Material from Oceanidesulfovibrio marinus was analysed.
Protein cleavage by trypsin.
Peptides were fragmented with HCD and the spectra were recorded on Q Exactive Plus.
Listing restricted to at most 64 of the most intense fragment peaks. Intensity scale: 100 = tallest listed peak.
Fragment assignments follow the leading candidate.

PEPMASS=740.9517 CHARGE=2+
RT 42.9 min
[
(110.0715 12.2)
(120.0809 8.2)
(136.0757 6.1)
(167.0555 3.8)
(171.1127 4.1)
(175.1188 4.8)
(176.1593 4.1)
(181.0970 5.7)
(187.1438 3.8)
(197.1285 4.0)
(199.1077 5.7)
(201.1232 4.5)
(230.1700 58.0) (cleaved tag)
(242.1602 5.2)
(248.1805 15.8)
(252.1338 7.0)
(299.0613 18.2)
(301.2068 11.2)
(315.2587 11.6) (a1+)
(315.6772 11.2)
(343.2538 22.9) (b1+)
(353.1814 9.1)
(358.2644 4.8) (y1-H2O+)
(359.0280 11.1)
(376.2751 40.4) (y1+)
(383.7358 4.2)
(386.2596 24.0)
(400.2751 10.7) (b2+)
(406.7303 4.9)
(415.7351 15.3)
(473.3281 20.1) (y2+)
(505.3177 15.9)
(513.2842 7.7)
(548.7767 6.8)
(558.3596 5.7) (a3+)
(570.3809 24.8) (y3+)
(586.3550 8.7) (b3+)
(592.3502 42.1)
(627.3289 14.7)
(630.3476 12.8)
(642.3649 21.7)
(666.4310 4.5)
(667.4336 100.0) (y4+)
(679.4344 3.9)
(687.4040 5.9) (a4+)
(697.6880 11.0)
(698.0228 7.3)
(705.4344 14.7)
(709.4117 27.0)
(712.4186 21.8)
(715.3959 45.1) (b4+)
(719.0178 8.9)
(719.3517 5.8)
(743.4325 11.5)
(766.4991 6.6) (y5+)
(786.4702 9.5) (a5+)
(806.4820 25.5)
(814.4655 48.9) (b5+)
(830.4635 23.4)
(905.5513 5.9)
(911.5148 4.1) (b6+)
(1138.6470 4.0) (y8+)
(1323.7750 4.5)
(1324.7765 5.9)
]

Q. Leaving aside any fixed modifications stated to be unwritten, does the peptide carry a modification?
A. Affirmative: a TMT 6/10/11-plex tag on the N-terminus and a TMT 6/10/11-plex tag on K9.

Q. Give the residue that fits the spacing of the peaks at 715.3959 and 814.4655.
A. A residue mass of 99.0684, that of valine (V), matches the observed gap of 99.0696.

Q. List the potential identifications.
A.
#1 (+229.16)-IGWEVPPPK(+229.16) 0.99
Probable co-eluting peptide: (+229.16)-GVPM(+15.99)ISPTATNVTISEK(+229.16) [z=3] - b2+ 386.26, y2+ 505.32, y3+ 592.35, b4+ 630.35, y4+ 705.43, b5+ 743.43, y5+ 806.48, b6+ 830.46, y6+ 905.55